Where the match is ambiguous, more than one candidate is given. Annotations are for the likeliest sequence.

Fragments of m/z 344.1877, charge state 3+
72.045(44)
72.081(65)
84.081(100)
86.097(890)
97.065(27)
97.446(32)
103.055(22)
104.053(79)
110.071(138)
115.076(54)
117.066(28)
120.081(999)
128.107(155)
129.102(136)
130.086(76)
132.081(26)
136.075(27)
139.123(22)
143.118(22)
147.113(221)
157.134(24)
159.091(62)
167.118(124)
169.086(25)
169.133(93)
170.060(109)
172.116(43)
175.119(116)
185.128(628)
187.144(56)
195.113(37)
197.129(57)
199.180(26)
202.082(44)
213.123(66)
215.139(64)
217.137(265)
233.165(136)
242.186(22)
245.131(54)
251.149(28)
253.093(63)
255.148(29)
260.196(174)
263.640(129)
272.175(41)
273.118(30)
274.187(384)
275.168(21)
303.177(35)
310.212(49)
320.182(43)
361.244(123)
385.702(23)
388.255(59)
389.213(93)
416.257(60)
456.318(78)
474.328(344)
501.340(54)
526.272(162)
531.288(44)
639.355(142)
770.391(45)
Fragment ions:
  175.119 y1
  274.187 y2
  389.213 y3
  195.113 y3++
  526.272 y4
  263.640 y4++
  639.355 y5
  320.182 y5++
  770.391 y6
  385.702 y6++
  233.165 a2
  217.137 IM-CO internal
  245.131 IM internal
  251.149 LH internal
  253.093 HD internal
  72.081 immonium V
  86.097 immonium L/I
  104.053 immonium M
  110.071 immonium H
  120.081 immonium F
Suggested sequence: FIMLHDVR
Probability correct: 99%
Mods: none | Intensity explained: 52% | Source protein: Trafficking protein particle complex subunit 2 (Trappc2, Q9CQP2) | Species: Mus musculus

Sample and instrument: The specimen is from Mus musculus. Experimental condition: material: whole brain lysate immunoprecipitate; treatment: control IgG IP; extract: gel plug in-gel tryptic digest. Proteins were proteolysed with trypsin. Peptides were fragmented with HCD and the spectra were recorded on Q Exactive Plus.